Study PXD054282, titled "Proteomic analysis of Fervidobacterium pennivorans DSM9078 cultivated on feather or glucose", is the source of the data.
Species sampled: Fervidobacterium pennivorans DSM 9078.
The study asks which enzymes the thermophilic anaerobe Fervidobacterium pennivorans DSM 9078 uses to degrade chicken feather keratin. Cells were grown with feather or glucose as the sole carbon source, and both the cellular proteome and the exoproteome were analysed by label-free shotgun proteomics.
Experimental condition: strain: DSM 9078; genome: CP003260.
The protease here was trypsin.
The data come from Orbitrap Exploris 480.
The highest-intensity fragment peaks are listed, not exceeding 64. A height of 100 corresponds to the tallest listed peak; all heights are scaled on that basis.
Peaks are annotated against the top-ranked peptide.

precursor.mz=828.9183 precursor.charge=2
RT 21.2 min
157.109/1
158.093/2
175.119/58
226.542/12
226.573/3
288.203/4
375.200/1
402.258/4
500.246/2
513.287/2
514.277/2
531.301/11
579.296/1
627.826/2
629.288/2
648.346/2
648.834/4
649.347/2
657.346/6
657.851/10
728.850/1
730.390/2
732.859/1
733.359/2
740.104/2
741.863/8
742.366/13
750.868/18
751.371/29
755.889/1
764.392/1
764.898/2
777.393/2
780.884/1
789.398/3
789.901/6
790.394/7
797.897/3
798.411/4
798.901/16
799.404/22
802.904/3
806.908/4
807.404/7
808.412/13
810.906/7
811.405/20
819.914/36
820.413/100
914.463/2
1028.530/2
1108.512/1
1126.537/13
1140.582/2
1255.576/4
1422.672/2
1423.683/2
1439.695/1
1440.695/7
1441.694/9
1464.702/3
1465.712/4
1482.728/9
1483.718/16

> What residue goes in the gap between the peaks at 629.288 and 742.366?
The spacing of 113.078 matches leucine or isoleucine (L/I), whose residue mass is 113.084.

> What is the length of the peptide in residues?
14 residues in total.

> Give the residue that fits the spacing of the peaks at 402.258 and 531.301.
Gap 129.043: glutamate (E), residue mass 129.043.

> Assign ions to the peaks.
157.11 (y(1)-H2O) | 158.09 (y(1)-NH3) | 175.12 (y(1)) | 402.26 (y(3)) | 500.25 (b(4)) | 513.29 (y(4)-H2O) | 514.28 (y(4)-NH3) | 531.30 (y(4)) | 579.30 (y(10)^2+) | 629.29 (b(5)) | 648.35 (y(11)-H2O^2+) | 648.83 (y(11)-NH3^2+) | 657.35 (y(11)^2+) | 732.86 (b(13)-H2O^2+) | 733.36 (b(13)-NH3^2+) | 741.86 (b(13)^2+) | 742.37 (b(6)) | 755.89 (y(13)-NH3^2+) | 764.39 (y(13)^2+) | 764.90 (y(13)^2+ isotope) | 819.91 (prec-H2O^2+) | 820.41 (prec-NH3^2+) | 914.46 (b(8)) | 1028.53 (y(9)) | 1108.51 (b(10)-H2O) | 1126.54 (b(10)) | 1140.58 (y(10)-NH3) | 1255.58 (b(11)) | 1464.70 (b(13)-H2O) | 1465.71 (b(13)-NH3) | 1482.73 (b(13)) | 1483.72 (b(13) isotope)

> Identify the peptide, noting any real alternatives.
EVDREIATPDEARR (almost certain, 99%)

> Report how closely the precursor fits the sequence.
Theory gives m/z 828.9186; the error is then -0.4 ppm.